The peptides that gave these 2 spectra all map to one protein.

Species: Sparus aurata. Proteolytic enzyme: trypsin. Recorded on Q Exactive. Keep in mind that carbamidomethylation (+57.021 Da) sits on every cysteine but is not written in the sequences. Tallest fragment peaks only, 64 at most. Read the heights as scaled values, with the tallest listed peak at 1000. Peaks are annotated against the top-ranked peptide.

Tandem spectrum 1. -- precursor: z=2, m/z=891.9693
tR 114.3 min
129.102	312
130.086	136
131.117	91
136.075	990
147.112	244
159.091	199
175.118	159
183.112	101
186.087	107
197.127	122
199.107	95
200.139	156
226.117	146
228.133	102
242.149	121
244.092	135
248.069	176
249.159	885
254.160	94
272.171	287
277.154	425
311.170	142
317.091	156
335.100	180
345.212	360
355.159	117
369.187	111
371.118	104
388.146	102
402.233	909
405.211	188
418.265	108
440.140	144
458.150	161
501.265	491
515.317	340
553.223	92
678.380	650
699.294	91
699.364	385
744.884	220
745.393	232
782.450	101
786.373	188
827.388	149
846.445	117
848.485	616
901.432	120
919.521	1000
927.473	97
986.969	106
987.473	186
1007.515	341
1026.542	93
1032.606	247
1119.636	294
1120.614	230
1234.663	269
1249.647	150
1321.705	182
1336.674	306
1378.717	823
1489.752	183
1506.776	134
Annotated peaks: y1 +K 147.112; y3 +PT 345.212; y4 +G 402.233; y5 +L 515.317; y6 +Y 678.380; y8 +GI 848.485; y9 +A 919.521; y10 +I 1032.606; y11 +S 1119.636; y12 +D 1234.663; y13 +S 1321.705; y14 +G 1378.717; y15 +Q 1506.776; b2 +YL 277.154; b3 +Q 405.211; y1-H2O 129.102; y1-NH3 130.086; y15-NH3 1489.752; y15-H2O++ 744.884; a2 249.159; int. QG 186.087; int. PT 199.107; int. LQ 242.149; int. QGSD 388.146; imm. Y 136.075
Proposed sequence: YLQGSDSIAGIYLGPTK
How sure: high
Apparently also in the isolation window: RPDLSEEGKFDGWQVLDPTPQEK, 3+, precursor 891.11. Ions: b2 254.160; b3 369.187; y4 501.265; y6 699.364; b7 827.388; y8 927.473; y9 1026.542

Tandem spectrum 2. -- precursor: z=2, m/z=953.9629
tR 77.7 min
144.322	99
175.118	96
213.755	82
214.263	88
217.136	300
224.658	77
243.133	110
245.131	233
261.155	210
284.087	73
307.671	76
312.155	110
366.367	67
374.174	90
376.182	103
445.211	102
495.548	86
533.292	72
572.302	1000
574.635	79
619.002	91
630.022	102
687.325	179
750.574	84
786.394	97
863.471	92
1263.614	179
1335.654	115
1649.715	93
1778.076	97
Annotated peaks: y2 +NK 261.155; y3 +D 376.182; y5 +PV 572.302; y6 +D 687.325; y7 +V 786.394; y12 1263.614; b2 +ML 245.131; b3 +E 374.174; b4 +A 445.211; a2 217.136; int. LE 243.133; int. VDP 312.155
Proposed sequence: MLEAQAGTGYVVDPVDNK
How sure: high

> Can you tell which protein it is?
Plectin b (LOC115567390, A0A671WSJ2).